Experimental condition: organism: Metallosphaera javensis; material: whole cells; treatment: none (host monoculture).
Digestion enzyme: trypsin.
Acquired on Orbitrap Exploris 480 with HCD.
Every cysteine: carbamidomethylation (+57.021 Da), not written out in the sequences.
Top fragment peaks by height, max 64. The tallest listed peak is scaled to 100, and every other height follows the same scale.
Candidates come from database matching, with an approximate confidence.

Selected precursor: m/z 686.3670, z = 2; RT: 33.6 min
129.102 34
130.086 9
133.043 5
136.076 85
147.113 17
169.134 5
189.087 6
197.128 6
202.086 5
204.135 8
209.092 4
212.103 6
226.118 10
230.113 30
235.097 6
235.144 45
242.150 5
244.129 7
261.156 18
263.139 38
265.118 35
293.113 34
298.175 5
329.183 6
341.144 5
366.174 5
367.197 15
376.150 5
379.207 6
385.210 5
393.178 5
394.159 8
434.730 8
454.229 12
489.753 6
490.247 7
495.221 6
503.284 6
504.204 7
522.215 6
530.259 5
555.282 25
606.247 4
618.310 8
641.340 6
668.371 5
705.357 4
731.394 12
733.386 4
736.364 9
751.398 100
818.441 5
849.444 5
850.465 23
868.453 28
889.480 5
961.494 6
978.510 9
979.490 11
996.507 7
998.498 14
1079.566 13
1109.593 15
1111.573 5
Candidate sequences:
1. YVIQHLDEINK: very strong, 99%
Chemical formula: C62H98N16O19
Calculated mass: 1370.7194 Da
Intensity explained: 47%
Bonds covered: 9 of 10
Stretches of unproven order: Y1-V2
Marked peaks:
| m/z | ion |
|---|---|
| 147.113 | y1 |
| 261.156 | y2 |
| 503.284 | y4 |
| 618.310 | y5 |
| 731.394 | y6 |
| 868.453 | y7 |
| 434.730 | y7 2+ |
| 996.507 | y8 |
| 1109.593 | y9 |
| 263.139 | b2 |
| 641.340 | b5 |
| 998.498 | b8 |
| 1111.573 | b9 |
| 129.102 | y1-H2O |
| 130.086 | y1-NH3 |
| 244.129 | y2-NH3 |
| 979.490 | y8-NH3 |
| 489.753 | y8-H2O 2+ |
| 490.247 | y8-NH3 2+ |
| 235.144 | a2 |
| 242.150 | int. IQ |
| 366.174 | int. HLD |
| 379.207 | int. IQH |
| 495.221 | int. HLDE |
| 136.076 | imm(Y) |